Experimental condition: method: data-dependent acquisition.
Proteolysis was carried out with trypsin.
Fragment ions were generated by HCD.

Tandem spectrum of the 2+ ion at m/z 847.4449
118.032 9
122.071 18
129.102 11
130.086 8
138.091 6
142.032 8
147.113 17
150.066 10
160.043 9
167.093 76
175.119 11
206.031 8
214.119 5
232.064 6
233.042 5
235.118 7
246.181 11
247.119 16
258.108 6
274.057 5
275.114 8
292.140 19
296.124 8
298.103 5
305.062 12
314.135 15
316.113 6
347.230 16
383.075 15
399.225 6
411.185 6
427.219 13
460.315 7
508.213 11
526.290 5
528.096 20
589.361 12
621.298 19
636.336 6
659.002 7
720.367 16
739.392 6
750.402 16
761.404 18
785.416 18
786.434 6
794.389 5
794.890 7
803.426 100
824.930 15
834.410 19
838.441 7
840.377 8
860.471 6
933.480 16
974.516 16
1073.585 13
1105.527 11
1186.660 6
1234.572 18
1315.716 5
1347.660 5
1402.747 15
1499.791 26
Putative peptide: H(cam)PSEIVNVGDEITVK (0.80); (cam)-HPSEIVNVGDEITVK (0.10)
Too few site-determining ions to place the modification firmly.
Measured neutral mass: 1692.875 Da
Peaks accounted for, assuming the first: y1 at 147.113, y2 at 246.181, y3 at 347.230, y4 at 460.315, y5 at 589.361, y7 at 761.404, y8 at 860.471, y9 at 974.516, y10 at 1073.585, y11 at 1186.660, y12 at 1315.716, y13 at 1402.747, y14 at 1499.791, y14^2 at 750.402, b2 at 292.140, b4 at 508.213, b5 at 621.298, b6 at 720.367, b7 at 834.410, b8 at 933.480, b10 at 1105.527, b11 at 1234.572, b12 at 1347.660, y1-H2O at 129.102, y1-NH3 at 130.086, a1 at 167.093, p-H2O^2 at 838.441, int. VN at 214.119, int. PSE-H2O at 296.124, int. PSE at 314.135, int. PSEI at 427.219, int. PSEIV at 526.290